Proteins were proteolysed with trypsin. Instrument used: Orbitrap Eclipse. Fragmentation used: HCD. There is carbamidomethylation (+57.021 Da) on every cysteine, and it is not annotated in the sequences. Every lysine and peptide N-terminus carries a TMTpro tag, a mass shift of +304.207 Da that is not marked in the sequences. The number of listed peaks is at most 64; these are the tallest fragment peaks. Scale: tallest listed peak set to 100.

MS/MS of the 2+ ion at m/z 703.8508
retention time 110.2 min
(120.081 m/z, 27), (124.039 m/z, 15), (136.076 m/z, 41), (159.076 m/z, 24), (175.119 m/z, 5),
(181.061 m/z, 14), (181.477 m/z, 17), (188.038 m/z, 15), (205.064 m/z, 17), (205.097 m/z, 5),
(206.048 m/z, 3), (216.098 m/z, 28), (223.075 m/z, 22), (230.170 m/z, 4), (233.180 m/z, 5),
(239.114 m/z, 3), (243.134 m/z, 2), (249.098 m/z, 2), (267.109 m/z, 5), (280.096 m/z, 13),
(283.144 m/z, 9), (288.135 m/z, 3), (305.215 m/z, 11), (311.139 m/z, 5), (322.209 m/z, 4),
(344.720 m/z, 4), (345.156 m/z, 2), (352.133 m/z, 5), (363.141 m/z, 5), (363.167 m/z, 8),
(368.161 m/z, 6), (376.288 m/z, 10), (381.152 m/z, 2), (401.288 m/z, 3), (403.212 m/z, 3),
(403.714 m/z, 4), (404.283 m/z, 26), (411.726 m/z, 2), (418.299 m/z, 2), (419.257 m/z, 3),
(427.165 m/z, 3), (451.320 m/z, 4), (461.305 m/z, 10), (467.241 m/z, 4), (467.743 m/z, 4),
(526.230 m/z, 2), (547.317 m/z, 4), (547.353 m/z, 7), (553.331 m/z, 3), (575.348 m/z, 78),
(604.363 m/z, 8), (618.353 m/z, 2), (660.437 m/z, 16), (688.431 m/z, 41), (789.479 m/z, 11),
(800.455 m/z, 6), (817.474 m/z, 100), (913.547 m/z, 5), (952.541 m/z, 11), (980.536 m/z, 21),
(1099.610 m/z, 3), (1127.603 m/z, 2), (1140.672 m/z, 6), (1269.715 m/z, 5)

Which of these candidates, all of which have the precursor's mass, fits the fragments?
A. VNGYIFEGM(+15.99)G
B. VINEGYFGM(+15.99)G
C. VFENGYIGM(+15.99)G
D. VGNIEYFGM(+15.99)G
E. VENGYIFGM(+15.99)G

D. Count of matched b and y ions: 5 for A, 7 for B, 4 for C, 10 for D and 6 for E.

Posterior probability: 99%
Fragment annotation: F immonium at 120.081, Y immonium at 136.076, y2-CH4SO at 159.076, y2-H2O at 205.064, internal FG at 205.097, y3-CH4SO at 216.098, y2 at 223.075, internal IE at 243.134, y3 at 280.096, internal YF-CO at 283.144, whole tag at 305.215, internal YF at 311.139, internal FGM(+15.99) at 352.133, y4-CH4SO at 363.167, internal YFG at 368.161, a1 at 376.288, b1 at 404.283, y4 at 427.165, b2 at 461.305, y5-CH4SO at 526.230, a3 at 547.353, b3 at 575.348, a4 at 660.437, b4 at 688.431, a5 at 789.479, b5-NH3 at 800.455, b5 at 817.474, a6 at 952.541, b6 at 980.536, a7 at 1099.610, b7 at 1127.603